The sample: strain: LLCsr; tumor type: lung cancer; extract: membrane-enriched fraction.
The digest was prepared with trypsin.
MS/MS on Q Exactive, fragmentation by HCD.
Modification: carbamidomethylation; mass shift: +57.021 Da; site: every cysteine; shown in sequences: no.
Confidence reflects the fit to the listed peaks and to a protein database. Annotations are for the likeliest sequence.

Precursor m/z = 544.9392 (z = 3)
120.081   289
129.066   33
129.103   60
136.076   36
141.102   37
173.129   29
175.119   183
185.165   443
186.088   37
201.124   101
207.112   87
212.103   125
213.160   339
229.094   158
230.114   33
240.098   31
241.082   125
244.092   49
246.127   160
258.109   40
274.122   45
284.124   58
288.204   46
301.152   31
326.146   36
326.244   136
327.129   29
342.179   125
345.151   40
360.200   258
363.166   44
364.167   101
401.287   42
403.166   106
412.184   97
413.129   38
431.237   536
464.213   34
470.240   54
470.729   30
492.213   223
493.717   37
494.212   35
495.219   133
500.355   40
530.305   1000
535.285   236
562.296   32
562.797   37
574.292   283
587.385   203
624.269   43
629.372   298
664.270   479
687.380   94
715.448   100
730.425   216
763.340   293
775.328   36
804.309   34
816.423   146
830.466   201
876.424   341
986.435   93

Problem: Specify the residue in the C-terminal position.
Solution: R = arginine.

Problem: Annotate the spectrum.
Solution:
175.119 → y1+ +R
360.200 → y3+ +GQ
431.237 → y4+ +A
530.305 → y5+ +V
629.372 → y6+ +V
730.425 → y7+ +T
363.166 → b3+ +FSQ
492.213 → b4+ +E
775.328 → b7+ +PAD
562.296 → y11-H2O++
562.797 → y11-NH3++
345.151 → b3-H2O+
986.435 → b9-H2O+
207.112 → a2+
464.213 → a4+
284.124 → internal PAD
412.184 → internal PADQ
120.081 → imm. F

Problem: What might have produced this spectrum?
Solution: FSQEPADQTVVAGQR
Certainty: high, 99%
Other candidates: none in contention

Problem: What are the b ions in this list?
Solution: b3, b4 and b7.

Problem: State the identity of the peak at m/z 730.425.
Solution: The identity of the m/z 730.425 peak is y7+: the last 7 residues (TVVAGQR), charge 1+.

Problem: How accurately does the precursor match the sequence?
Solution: theoretical_mz=544.9374; error=+3.3 ppm.

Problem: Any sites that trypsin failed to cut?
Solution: There are none.